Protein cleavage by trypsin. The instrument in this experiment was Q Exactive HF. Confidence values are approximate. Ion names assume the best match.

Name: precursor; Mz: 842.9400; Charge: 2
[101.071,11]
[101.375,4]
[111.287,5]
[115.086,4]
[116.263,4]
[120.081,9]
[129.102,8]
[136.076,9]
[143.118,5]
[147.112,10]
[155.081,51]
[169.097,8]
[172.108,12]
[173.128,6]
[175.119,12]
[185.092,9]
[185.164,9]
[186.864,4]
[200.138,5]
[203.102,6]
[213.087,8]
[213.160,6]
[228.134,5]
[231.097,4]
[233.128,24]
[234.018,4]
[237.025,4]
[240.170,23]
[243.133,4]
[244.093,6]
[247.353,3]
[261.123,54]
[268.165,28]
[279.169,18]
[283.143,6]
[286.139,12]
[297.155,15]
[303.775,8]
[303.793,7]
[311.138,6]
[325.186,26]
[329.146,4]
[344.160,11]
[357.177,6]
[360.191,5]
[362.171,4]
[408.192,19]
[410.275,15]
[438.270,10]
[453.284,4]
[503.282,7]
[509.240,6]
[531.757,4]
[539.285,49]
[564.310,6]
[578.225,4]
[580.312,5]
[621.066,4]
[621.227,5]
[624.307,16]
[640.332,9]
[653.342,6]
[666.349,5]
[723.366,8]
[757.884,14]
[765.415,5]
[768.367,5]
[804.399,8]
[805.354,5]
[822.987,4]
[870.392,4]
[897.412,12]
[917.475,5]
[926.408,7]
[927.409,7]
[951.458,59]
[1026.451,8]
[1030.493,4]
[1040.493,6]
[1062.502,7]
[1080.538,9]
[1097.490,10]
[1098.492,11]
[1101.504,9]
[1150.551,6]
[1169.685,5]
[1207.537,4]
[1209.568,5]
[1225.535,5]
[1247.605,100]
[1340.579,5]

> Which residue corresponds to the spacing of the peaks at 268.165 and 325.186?
Taking the difference yields 57.021, in agreement with glycine (G), residue mass 57.021.

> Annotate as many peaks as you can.
* 147.112 = y1 +K
* 503.282 = y5
* 666.349 = y6 +Y
* 723.366 = y7 +G
* 951.458 = y9 +PM
* 1150.551 = y11 +AQ
* 1247.605 = y12 +P
* 624.307 = y12(2+)
* 757.884 = y15(2+) +PGI
* 268.165 = b3 +GIP
* 325.186 = b4 +G
* 438.270 = b5 +I
* 129.102 = y1-18
* 143.118 = a2
* 240.170 = a3
* 410.275 = a5
* 244.093 = int GDA
* 297.155 = int PAQ
* 357.177 = int GDAI
* 564.310 = int PGIPAQ
* 101.071 = Q immonium
* 136.076 = Y immonium

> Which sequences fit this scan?
GIPGIPAQPMGYGDAIK - 0.99
Likely interfering peptide: ETLDQAEEDMYALR/2 at m/z 842.38, with y1 175.119, b2 231.097, y5 653.342, y6 768.367, y7 897.412, y8 1026.451, y9 1097.490, y11 1340.579